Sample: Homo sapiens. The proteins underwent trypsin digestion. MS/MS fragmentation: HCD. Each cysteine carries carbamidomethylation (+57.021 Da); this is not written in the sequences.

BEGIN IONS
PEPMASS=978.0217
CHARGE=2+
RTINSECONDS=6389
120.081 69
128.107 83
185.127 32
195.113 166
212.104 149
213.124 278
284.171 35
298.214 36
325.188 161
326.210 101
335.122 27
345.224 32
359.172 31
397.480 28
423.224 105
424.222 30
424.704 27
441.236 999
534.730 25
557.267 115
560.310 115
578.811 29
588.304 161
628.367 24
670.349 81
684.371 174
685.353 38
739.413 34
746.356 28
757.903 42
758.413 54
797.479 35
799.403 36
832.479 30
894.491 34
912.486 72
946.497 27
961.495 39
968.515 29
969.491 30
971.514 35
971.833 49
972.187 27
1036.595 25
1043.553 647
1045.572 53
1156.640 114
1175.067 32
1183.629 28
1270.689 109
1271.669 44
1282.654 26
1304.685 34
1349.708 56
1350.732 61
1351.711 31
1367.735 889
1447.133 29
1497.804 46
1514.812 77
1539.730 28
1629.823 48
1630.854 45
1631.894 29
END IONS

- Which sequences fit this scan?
  [Acetyl]-LGLDFPNLPYLIDGTHK 99%

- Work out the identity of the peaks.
  120.081 (immonium F) | 128.107 (a1) | 185.127 (a2) | 195.113 (b2-18) | 212.104 (internal PN) | 213.124 (b2) | 284.171 (y2) | 298.214 (a3) | 325.188 (internal PNL) | 326.210 (b3) | 359.172 (internal FPN) | 423.224 (b4-18) | 441.236 (b4) | 557.267 (y5) | 560.310 (a5) | 578.811 (y10^2+) | 588.304 (b5) | 670.349 (y6) | 684.371 (y12^2+) | 685.353 (b6) | 757.903 (y13^2+) | 799.403 (b7) | 912.486 (b8) | 946.497 (y8) | 969.491 (p-17^2+) | 1043.553 (y9) | 1156.640 (y10) | 1270.689 (y11) | 1349.708 (y12-18) | 1350.732 (y12-17) | 1367.735 (y12) | 1514.812 (y13) | 1629.823 (y14)